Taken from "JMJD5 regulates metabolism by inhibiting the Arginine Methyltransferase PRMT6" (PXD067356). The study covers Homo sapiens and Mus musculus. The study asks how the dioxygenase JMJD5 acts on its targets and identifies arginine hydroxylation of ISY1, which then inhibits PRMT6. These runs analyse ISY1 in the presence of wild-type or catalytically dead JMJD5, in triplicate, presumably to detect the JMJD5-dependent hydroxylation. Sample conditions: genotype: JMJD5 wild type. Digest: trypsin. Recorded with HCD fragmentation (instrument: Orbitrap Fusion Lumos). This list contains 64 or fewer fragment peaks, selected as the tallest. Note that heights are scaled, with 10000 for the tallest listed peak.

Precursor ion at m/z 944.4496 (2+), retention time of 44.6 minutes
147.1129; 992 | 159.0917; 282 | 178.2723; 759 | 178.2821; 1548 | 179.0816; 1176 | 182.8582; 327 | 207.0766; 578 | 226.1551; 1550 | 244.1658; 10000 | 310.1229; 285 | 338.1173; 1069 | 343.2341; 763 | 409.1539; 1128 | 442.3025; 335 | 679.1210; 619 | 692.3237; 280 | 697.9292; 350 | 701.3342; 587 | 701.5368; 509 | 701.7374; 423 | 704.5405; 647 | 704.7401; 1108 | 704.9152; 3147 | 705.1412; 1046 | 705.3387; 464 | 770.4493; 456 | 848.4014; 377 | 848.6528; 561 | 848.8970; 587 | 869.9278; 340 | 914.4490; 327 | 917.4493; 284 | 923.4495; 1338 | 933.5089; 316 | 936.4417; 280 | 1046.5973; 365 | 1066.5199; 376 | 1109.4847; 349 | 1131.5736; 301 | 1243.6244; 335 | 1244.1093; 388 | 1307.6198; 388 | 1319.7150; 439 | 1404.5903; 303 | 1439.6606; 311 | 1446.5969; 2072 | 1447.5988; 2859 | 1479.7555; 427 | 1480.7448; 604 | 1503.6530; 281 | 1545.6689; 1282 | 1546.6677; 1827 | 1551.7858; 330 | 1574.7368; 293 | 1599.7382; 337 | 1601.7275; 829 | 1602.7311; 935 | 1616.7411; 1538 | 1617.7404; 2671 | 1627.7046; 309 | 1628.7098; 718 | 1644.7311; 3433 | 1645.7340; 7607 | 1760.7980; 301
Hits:
#1 [+43.0058]-YMAC[+57.0215]C[+57.0215]LLYRGDVVPK	90%
Modified residues: carbamylation on the N-terminus, carbamidomethylation on C4 and carbamidomethylation on C5 | Elemental formula: C82H130N22O23S3 | Theoretical neutral mass: 1886.8841 Da | Matched intensity: 53% | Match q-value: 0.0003 | Neutral mass: 1886.885 Da | Stretches of unproven order: C5-L6, R9-D11
Assignments: 147.1129: y1, 244.1658: y2, 343.2341: y3, 442.3025: y4, 770.4493: y7, 933.5089: y8, 1046.5973: y9, 1319.7150: y11, 1479.7555: y12, 207.0766: b1, 338.1173: b2, 409.1539: b3, 1446.5969: b11, 1545.6689: b12, 1644.7311: b13, 226.1551: y2-H2O, 1627.7046: b13-NH3, 179.0816: a1, 310.1229: a2, 1616.7411: a13, 1447.5988: b11 isotope, 1546.6677: b12 isotope, 1617.7404: a13 isotope